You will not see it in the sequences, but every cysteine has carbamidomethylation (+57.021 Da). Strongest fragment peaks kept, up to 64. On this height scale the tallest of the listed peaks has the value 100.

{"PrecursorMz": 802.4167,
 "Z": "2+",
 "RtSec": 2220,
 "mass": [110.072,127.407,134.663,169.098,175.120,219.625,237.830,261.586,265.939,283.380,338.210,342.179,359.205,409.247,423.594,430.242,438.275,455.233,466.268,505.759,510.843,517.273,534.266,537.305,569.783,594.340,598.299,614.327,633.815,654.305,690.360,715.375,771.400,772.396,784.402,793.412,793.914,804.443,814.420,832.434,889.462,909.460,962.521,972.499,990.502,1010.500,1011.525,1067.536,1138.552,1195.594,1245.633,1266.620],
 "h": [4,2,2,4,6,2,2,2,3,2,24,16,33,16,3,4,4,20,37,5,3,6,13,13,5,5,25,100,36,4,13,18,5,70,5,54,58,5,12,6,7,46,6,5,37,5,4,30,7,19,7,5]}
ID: [Gln->pyro-Glu]-QLLAGAGTHGTPSAPSR 99%
Elemental formula: C68H110N22O23 | Calculated monoisotopic mass: 1602.8114 Da | Error: +4.6 ppm | Protein's organism: Homo sapiens
What each peak is: 175.120: y1 | 359.205: y3 | 430.242: y4 | 517.273: y5 | 614.327: y6 | 715.375: y7 | 772.396: y8 | 909.460: y9 | 455.233: y9^2 | 1010.500: y10 | 505.759: y10^2 | 1067.536: y11 | 534.266: y11^2 | 1138.552: y12 | 569.783: y12^2 | 1195.594: y13 | 598.299: y13^2 | 1266.620: y14 | 633.815: y14^2 | 690.360: y15^2 | 338.210: b3 | 409.247: b4 | 466.268: b5 | 537.305: b6 | 832.434: b9 | 889.462: b10 | 990.502: b11 | 1245.633: b14 | 342.179: y3-NH3 | 814.420: b9-H2O | 972.499: b11-H2O | 438.275: a5 | 804.443: a9 | 793.412: prec-H2O^2 | 793.914: prec-NH3^2 | 169.098: internal-AP | 110.072: Imm-H

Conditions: Derived from Homo sapiens. Note that fragmentation was by HCD.